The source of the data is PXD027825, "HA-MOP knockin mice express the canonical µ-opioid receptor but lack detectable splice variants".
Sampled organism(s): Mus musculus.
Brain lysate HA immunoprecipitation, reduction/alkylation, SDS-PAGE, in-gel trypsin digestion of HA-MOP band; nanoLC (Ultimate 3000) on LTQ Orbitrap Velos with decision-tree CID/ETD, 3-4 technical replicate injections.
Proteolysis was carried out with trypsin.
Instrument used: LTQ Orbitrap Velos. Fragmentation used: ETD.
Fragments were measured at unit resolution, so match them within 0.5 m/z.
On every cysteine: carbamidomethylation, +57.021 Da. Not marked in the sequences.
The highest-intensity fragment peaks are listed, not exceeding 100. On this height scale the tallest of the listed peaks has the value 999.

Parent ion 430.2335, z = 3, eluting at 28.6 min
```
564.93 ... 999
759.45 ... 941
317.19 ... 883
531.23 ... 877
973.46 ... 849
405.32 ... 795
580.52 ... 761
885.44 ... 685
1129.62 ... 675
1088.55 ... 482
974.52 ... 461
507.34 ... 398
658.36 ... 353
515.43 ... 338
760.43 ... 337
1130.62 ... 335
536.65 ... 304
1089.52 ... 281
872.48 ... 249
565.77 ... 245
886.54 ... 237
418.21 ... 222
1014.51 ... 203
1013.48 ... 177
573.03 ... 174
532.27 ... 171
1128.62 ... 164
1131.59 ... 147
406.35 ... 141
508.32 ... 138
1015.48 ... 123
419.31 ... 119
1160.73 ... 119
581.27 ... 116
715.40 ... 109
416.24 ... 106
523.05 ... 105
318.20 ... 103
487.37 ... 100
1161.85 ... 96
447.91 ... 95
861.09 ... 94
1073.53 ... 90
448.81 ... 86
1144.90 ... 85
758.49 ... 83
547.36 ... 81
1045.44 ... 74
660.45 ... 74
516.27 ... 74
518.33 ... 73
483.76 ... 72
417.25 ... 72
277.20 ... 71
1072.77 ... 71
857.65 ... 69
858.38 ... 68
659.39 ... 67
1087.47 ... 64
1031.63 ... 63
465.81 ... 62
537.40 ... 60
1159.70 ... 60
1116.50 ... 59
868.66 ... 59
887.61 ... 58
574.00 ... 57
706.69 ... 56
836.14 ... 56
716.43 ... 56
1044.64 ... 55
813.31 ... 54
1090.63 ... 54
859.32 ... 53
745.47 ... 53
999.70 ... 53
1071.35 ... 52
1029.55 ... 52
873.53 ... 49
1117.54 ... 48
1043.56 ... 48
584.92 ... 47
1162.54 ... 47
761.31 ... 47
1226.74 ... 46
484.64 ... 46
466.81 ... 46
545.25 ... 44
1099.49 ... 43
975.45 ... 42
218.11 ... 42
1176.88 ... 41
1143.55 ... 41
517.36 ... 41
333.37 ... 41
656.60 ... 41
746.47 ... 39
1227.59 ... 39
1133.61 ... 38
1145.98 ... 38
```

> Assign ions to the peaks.
z3 +DAK = 317.19, z4 +T = 418.21, z5 +L = 531.23, z8 +RPT = 885.44, z9 +K = 1013.48, z9++ = 507.34, z10 +D = 1128.62, z10++ = 564.93, c4 = 405.32, c6 +RP = 658.36, c7 +T = 759.45, c8 +L = 872.48, c9 +T = 973.46, c9++ = 487.37, c10 +D = 1088.55, c11++ +A = 580.52

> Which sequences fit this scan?
GSDKRPTLTDAK
Reliability: 99%

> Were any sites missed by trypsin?
Yes, 1; the enzyme did not cut after K4.

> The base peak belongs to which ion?
m/z 564.93: z10++, the last 10 residues (DKRPTLTDAK), charge 2+.